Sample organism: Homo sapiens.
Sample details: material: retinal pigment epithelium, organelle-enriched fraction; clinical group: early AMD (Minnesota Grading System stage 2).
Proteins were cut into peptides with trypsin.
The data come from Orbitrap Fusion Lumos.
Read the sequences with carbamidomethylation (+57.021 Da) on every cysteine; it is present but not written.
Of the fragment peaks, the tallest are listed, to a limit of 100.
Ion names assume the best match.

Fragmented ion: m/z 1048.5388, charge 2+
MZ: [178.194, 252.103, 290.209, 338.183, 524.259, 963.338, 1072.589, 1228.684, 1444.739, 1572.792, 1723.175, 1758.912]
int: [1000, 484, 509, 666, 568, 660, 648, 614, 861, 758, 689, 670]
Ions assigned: 1072.59 y10 | 1228.68 y12 | 1444.74 y14 | 1572.79 y15 | 1758.91 y16 | 338.18 b3 | 524.26 b4
Possible peptides:
* LSHWQSEGVEASILAELAR | 90%
PTMs: none | Elemental formula: C92H146N26O30 | Theoretical neutral mass: 2095.0698 Da | Matched intensity: 59% | Source protein: Phosphatidylinositol N-acetylglucosaminyltransferase subunit Q (PIGQ, Q9BRB3) | Location: 188-206 | Precursor neutral mass: 2095.063 Da